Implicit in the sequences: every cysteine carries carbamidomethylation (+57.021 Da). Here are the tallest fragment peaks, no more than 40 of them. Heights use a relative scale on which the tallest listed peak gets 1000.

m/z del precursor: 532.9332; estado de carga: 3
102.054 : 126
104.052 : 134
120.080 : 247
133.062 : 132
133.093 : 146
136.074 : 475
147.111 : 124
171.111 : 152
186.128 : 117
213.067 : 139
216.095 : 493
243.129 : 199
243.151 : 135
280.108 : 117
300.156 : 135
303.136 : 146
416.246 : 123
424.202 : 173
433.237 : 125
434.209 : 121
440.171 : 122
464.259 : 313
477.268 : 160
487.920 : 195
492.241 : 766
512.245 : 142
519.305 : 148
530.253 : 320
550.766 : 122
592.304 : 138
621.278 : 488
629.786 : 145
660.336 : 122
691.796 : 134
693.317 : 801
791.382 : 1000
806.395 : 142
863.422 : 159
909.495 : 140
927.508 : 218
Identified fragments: 492.241 y3, 621.278 y4, 791.382 y6, 216.095 b2, 530.253 b5, 693.317 b6, 806.395 b7, 863.422 b8, 512.245 b5-H2O, 171.111 internal LG, 300.156 internal GIE, 102.054 Imm-E, 104.052 Imm-M, 136.074 Imm-Y
Suggested sequence: SQVTNYLGIEWMR [confident]
Modified residues: none | Molecular formula: C71H109N19O21S | Calculated mass: 1595.7766 Da | Error: +0.7 ppm | Bonds covered: 7 of 12 | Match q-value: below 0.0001 | Source protein: Glycine amidinotransferase, mitochondrial (GATM, P50440) | Residues: 270-282 | Taxon: Homo sapiens | Measured neutral mass: 1595.778 Da | Order not shown by the fragments: S1-Q2, V3-N5, W11-R13

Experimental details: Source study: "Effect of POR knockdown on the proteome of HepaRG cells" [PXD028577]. Species of origin: Homo sapiens. Proteomic effects of CRISPR/Cas9-mediated POR knockdown in the human hepatic cell line HepaRG were studied. Two independent POR knockdown lines were compared with a vector control line using label-free LC-MS/MS, with three biological replicates each. Sample conditions: strain: HepaRG; material: differentiated HepaRG cells. The digest was prepared with trypsin. The mass spectrometer used for acquisition was 6550 iFunnel Q-TOF LC/MS.